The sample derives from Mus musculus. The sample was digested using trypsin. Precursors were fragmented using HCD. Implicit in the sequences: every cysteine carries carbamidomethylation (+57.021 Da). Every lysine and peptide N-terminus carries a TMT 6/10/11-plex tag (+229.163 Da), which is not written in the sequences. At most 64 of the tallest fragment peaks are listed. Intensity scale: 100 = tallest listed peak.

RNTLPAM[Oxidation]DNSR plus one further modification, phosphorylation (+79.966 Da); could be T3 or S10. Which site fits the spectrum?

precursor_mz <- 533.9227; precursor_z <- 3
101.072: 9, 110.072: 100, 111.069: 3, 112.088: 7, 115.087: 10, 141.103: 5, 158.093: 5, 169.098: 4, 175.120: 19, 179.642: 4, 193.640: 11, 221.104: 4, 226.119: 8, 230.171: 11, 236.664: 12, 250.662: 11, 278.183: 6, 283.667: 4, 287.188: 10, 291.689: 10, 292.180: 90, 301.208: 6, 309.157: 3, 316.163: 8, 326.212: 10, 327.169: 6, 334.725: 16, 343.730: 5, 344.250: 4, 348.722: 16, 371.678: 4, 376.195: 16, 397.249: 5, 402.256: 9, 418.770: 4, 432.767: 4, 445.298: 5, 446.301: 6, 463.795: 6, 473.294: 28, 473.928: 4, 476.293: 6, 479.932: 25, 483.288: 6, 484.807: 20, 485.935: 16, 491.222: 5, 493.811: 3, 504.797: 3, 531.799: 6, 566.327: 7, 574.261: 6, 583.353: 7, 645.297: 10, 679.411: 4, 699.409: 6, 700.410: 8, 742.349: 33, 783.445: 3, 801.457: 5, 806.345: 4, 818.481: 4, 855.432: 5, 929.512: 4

The observation of y3 at 376.195, y4 at 491.222 and y7 at 806.345 is consistent with T3 and inconsistent with S10. Site assignment: T3 (RNT[Phospho]LPAM[Oxidation]DNSR).

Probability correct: 99%
Interpreted peaks:
| m/z | ion |
|---|---|
| 292.180 | b3-98(2+) |
| 742.349 | y7-64 |
| 175.120 | y1 |
| 348.722 | b4-98(2+) |
| 376.195 | y3 |
| 230.171 | whole tag |
| 193.640 | b1(2+) |
| 250.662 | b2(2+) |
| 645.297 | y6-64 |
| 583.353 | b3-98 |
| 112.088 | immonium R-17 |
| 574.261 | y5-64 |
| 483.288 | b2-17 |
| 158.093 | y1-17 |
| 397.249 | b5-98(2+) |
| 491.222 | y4 |
| 855.432 | y8-64 |
| 806.345 | y7 |
| 432.767 | b6-98(2+) |